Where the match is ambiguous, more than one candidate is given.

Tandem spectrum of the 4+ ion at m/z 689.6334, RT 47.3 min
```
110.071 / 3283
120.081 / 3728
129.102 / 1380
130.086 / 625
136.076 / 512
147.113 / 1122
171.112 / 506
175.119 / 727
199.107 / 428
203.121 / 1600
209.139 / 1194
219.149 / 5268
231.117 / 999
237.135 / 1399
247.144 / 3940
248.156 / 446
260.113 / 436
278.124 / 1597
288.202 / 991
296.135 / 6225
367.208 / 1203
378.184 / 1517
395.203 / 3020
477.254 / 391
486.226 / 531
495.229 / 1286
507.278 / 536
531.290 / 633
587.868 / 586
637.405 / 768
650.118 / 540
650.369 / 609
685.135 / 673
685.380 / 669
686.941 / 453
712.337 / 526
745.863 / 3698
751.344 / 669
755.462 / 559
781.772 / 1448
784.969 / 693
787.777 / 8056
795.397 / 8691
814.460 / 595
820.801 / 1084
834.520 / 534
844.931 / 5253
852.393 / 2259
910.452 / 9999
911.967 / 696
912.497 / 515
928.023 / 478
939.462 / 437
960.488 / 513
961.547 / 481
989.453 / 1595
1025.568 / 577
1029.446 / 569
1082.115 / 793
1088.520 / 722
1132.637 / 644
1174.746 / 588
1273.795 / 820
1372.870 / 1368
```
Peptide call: ASHVPTLQVLRPGLVVVHTEDGTTTK
Conf.: near certain
Elemental formula: C121H203N35O38
Intensity explained: 39%
Protein: ATP synthase F(1) complex subunit delta, mitochondrial (Atp5f1d, Q9D3D9)
Neutral mass: 2754.504 Da
Annotated peaks: y22^3 (787.777), b3 (296.135), Imm-H (110.071), b4 (395.203), y8 (852.393), b3-H2O (278.124), y9 (989.453), y1-H2O (129.102), y9^2 (495.229), a4 (367.208), y1 (147.113), y23^3 (820.801), y20^2 (1082.115), y10 (1088.520), b15^2 (784.969), p-H2O^4 (685.135), y7 (751.344), p-NH3^4 (685.380), y21^2 (1132.637), y1-NH3 (130.086), b12^2 (650.369), y19^2 (1025.568), y24^4 (650.118), y5 (507.278), y9-H2O^2 (486.226), y18^2 (961.547), y2 (248.156)

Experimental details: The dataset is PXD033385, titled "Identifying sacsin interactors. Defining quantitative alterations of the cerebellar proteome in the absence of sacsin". The study covers Homo sapiens and Mus musculus. Sample conditions: strain: C57BL/6; material: cerebellum; genotype: Sacs knockout; extract: whole tissue lysate (8 M urea); method: Orbitrap Exploris 480. For digestion, trypsin was used. Peptide fragmentation: HCD.